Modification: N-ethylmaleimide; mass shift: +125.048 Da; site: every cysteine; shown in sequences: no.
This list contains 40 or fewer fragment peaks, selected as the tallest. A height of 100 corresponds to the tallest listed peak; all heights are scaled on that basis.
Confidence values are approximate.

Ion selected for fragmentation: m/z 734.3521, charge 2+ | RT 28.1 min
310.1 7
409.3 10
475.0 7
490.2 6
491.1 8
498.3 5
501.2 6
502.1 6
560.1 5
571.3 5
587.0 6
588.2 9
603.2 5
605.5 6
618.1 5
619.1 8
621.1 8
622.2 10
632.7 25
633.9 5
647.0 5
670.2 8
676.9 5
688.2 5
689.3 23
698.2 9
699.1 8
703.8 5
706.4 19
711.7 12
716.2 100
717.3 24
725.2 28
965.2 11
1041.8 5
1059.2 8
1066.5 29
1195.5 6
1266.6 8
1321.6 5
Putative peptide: SNAETDEVNVVYK
Conf.: near certain
Other contenders: none found
Molecular formula: C62H98N16O25; Matched intensity: 31%; Cleavages seen: 9 of 12; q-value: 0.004; Residues the ladder does not order: S1-N2, E7-V8, N9-V10
Peak labels:
y2 310.1
y3 409.3
y5 622.2
y8 965.2
y9 1066.5
y10 1195.5
y11 1266.6
b6 618.1
b10 1059.2
b12 1321.6
y4-H2O 490.2
y4-NH3 491.1
a5 475.0
parent-H2O++ 725.2

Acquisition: The digestion used trypsin. Data were collected with CID fragmentation on Orbitrap Fusion Lumos. Expect fragment mass errors of up to 0.5 m/z.